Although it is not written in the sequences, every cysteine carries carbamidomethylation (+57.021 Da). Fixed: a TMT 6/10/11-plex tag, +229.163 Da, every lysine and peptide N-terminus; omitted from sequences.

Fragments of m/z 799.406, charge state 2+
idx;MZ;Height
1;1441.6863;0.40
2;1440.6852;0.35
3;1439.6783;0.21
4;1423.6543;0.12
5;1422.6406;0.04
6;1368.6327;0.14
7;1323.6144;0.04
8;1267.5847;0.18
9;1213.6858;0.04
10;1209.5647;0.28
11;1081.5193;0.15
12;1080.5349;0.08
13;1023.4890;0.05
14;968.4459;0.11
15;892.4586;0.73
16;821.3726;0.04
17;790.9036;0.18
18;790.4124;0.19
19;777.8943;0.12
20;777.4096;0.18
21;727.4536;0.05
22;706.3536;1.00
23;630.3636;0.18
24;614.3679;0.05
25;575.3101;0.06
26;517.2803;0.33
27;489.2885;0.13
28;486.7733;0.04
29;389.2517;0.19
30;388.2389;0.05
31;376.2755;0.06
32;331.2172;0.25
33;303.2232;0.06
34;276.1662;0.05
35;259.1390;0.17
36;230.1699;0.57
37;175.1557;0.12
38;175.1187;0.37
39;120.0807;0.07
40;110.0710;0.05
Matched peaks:
Imm-F	120.0807
y1	175.1187
whole tag	230.1699
y2-NH3	259.1390
y2	276.1662
a1	303.2232
b1	331.2172
b2	388.2389
y3	389.2517
a3	489.2885
b3	517.2803
y5	575.3101
b4	630.3636
y6	706.3536
y7	821.3726
b6	892.4586
y8	968.4459
b7	1023.4890
y9	1081.5193
b9	1209.5647
y11	1267.5847
Candidates:
#1 TGELFDMGELTR, 99%
Molecular formula: C66[13C]4H113N16[15N]O23S
Monoisotopic mass: 1596.8020 Da
Bonds covered: 10 of 11
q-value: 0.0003
Organism: Qipengyuania flava
Measured neutral mass: 1596.797 Da
Residues whose order the peaks leave open: G8-E9

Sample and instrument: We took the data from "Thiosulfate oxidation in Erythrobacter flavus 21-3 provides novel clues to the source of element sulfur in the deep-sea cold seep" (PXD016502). Organism of origin: Qipengyuania flava. Sample details: strain: 21-3; genome: CP032228; material: cells; genotype: wild type; medium: 2216E marine broth in artificial seawater. The digestion used trypsin. Spectra from Q Exactive Plus, fragmentation method HCD.